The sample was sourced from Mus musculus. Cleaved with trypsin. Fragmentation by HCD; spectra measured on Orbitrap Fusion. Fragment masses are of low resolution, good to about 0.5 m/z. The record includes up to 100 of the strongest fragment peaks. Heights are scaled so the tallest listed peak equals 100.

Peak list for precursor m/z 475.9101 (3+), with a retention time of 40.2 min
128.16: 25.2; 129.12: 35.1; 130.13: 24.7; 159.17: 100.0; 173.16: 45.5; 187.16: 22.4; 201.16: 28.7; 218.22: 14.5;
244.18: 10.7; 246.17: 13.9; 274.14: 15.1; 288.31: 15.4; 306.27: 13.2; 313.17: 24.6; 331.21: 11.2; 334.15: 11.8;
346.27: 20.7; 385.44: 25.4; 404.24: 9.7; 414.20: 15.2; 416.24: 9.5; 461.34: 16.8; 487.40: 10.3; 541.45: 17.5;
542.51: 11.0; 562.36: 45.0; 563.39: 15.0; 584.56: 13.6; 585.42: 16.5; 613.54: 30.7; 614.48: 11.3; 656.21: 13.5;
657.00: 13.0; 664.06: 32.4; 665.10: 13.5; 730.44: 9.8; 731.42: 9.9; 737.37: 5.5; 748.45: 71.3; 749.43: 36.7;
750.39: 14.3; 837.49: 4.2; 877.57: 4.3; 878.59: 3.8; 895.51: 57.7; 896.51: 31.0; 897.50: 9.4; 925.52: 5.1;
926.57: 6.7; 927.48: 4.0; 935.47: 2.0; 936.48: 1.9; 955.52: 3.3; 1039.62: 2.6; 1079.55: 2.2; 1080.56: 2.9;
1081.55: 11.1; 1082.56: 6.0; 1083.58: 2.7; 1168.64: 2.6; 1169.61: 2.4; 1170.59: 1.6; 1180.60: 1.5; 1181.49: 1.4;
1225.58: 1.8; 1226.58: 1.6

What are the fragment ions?
y1-H2O	129.12
immonium W	159.17
a2	173.16
b2	201.16
y2	218.22
y3	346.27
y4	461.34
y8^2	541.45
y5	562.36
y5+i	563.39
y10^2	613.54
y11^2	664.06
y6-H2O	730.44
y6-NH3	731.42
y6	748.45
y6+i	749.43
y7-H2O	877.57
y7	895.51
y7+i	896.51
b9	1080.56
y8	1081.55
y8+i	1082.56
y9	1168.64
y10	1225.58
y10+i	1226.58

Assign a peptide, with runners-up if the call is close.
{"VTGSWFWTDKAK": "99%"}

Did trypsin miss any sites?
Total missed: 1 (after K10).